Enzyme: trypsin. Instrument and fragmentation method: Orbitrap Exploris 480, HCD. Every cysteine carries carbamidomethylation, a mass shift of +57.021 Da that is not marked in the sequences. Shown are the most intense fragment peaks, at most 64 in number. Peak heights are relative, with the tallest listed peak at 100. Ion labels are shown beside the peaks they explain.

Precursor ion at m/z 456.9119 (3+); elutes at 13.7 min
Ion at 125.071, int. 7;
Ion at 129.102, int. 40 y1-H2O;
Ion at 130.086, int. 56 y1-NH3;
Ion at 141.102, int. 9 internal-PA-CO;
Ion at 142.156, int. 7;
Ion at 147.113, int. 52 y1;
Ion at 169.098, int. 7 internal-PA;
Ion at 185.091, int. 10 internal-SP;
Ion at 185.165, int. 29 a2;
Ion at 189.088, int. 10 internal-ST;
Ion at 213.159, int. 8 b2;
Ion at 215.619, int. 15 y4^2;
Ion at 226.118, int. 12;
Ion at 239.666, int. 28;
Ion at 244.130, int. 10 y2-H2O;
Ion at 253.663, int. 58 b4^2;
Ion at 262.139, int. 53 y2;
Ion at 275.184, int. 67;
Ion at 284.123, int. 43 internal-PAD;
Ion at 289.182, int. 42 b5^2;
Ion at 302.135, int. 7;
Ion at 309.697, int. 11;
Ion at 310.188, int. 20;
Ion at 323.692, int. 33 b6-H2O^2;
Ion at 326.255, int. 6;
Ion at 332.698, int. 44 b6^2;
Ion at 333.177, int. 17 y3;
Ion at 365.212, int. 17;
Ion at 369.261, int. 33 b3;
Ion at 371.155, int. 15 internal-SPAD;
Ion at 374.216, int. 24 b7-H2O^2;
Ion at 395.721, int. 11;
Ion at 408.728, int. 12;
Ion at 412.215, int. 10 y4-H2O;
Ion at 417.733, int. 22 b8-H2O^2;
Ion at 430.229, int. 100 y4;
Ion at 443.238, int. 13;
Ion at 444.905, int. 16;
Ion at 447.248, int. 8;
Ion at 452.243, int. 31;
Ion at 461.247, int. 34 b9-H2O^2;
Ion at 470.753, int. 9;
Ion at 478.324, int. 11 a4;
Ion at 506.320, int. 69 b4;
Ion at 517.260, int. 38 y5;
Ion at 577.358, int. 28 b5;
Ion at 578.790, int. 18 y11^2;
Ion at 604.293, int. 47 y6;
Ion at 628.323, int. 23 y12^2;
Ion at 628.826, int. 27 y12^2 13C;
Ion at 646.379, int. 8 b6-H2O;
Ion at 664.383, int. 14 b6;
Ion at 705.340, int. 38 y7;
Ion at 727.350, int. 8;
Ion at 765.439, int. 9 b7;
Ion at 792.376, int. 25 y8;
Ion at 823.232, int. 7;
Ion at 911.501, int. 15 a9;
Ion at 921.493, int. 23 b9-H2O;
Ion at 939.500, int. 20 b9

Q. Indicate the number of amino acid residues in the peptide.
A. It has 13 residues.

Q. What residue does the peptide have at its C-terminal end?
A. Lysine, written K.

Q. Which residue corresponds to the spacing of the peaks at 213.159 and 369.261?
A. The gap equals 156.102 and corresponds to arginine (R), which has a residue mass of 156.101.

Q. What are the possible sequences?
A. LVRHASTSSPADK (almost certain, 99%)

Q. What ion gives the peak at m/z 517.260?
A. The ion y5 accounts for m/z 517.260: the last 5 residues (SPADK), charge 1+.